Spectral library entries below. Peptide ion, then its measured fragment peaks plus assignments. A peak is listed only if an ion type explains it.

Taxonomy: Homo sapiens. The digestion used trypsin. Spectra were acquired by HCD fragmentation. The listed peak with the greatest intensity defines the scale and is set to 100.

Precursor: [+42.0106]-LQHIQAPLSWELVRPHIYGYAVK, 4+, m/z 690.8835
110.071	14	imm(H)
128.107	18	a(1)
129.102	9	y(1)-H2O
147.113	22	y(1)
159.092	49	imm(W)
183.149	13	internal-PL-CO
211.145	10	internal-PL
246.182	11	y(2)
266.151	11	b(2)-H2O
284.162	11	b(2)
331.686	21	b(5)(2+)
367.204	36	b(6)(2+)
415.735	20	b(7)(2+)
421.219	29	b(3)
534.312	19	b(4)
571.989	11	b(14)(3+)
606.670	12	y(15)(3+)
607.002	15	y(15)(3+) isotope
651.875	13	y(11)(2+)
652.381	14	y(11)(2+) isotope
676.717	16	y(17)(3+)
677.047	27	y(17)(3+) isotope
700.386	15	y(18)(3+)
708.414	53	y(12)(2+)
733.403	95	b(6)
772.937	82	y(13)(2+)
865.972	56	y(14)(2+)
909.491	100	y(15)(2+)
966.027	23	y(16)(2+)
1014.562	32	y(17)(2+)
How sure: confident

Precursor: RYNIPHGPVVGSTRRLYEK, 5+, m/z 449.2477
110.071	37	imm(H)
127.087	17	internal-GP-CO
129.102	37	y(1)-H2O
130.087	22	y(1)-NH3
136.076	13	imm(Y)
147.112	48	y(1)
155.082	22	internal-GP
235.119	21	internal-PH
391.211	20	b(6)(2+)
419.718	25	b(7)(2+)
434.214	84	b(3)
468.935	32	y(12)(3+)
487.945	28	y(13)(3+)
488.277	34	y(13)(3+) isotope
517.781	52	b(9)(2+)
519.303	26	a(4)
529.288	39	b(4)-H2O
533.629	53	y(14)(3+)
533.964	61	y(14)(3+) isotope
547.298	100	b(4)
555.305	46	y(9)(2+)
565.984	44	y(15)(3+)
604.843	38	y(10)(2+)
654.375	40	y(11)(2+)
731.411	45	y(13)(2+)
How sure: confident